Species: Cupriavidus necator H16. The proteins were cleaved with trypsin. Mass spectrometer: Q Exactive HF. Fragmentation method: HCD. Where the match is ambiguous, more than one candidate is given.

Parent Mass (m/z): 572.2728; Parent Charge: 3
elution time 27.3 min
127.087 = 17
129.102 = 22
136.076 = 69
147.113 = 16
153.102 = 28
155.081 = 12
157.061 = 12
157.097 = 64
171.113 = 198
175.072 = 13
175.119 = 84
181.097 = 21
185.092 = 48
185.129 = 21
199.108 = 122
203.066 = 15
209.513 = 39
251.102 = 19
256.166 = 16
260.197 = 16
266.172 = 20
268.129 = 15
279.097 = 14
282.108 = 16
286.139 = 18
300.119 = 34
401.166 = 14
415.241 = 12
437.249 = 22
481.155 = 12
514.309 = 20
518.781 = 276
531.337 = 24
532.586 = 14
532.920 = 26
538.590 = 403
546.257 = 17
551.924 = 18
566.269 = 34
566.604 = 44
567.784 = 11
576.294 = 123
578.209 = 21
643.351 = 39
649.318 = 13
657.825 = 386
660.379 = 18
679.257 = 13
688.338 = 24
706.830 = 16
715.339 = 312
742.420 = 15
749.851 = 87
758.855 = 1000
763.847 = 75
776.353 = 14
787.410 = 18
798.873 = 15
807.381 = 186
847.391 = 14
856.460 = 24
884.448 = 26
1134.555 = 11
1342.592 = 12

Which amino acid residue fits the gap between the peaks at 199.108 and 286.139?
The two peaks differ by 87.031; this matches serine (S), residue mass 87.032.

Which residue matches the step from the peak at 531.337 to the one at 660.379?
A residue mass of 129.043, that of glutamate (E), matches the observed gap of 129.042.

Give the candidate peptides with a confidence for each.
TPSDYDYNVEVTRR
Confidence in the match: 0.99

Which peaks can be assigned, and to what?
Y immonium (136.076), int. PS-CO (157.097), a2 (171.113), int. SD-CO (175.072), y1 (175.119), b2-H2O (181.097), int. PS (185.092), b2 (199.108), int. SD (203.066), int. DY-CO (251.102), y4(2+) (266.172), b3-H2O (268.129), int. DY (279.097), int. PSD-H2O (282.108), b3 (286.139), int. PSD (300.119), b4 (401.166), y3-NH3 (415.241), y7(2+) (437.249), int. SDYD (481.155), y4-NH3 (514.309), y8(2+) (518.781), y4 (531.337), y13(3+) (538.590), prec-H2O(3+) (566.269), prec-H2O(3+) 13C (566.604), y9-NH3(2+) (567.784), y9(2+) (576.294), int. PSDYD (578.209), y5-NH3 (643.351), y10-NH3(2+) (649.318), y10(2+) (657.825), y5 (660.379), b6 (679.257), y11-NH3(2+) (706.830), y11(2+) (715.339), y6-NH3 (742.420), y12-H2O(2+) (749.851), y12(2+) (758.855), y13-NH3(2+) (798.873), y13(2+) (807.381), y7-NH3 (856.460), y9-NH3 (1134.555)